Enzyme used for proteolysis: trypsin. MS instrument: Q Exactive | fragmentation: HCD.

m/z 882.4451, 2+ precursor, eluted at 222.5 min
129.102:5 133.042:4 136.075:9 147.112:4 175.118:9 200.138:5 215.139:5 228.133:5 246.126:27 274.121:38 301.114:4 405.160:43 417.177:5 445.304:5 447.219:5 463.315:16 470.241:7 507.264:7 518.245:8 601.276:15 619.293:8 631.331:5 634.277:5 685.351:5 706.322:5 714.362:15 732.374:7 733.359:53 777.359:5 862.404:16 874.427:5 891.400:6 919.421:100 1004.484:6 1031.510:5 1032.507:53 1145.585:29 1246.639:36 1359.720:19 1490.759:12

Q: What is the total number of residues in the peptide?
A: Residues: 15.

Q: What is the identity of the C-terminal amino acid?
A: Arginine, symbol R.

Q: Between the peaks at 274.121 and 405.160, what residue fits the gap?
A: The peaks are 131.039 apart, matching methionine (M) with residue mass 131.040.

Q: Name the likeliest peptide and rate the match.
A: C[Carbamidomethyl]LMLTLLGEPEQGFR
P(correct): 99%

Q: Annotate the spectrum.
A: 175.118 y1, 507.264 y4, 733.359 y6, 862.404 y7, 919.421 y8, 1032.507 y9, 1145.585 y10, 1246.639 y11, 1359.720 y12, 1490.759 y13, 274.121 b2, 405.160 b3, 518.245 b4, 619.293 b5, 732.374 b6, 601.276 b5-H2O, 714.362 b6-H2O, 133.042 a1, 246.126 a2, 215.139 int. LT

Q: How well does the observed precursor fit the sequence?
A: The theoretical m/z is 882.4446, which gives an error of +0.6 ppm.

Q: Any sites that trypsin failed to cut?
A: It has none.

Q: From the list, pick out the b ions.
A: b2, b3, b4, b5 and b6.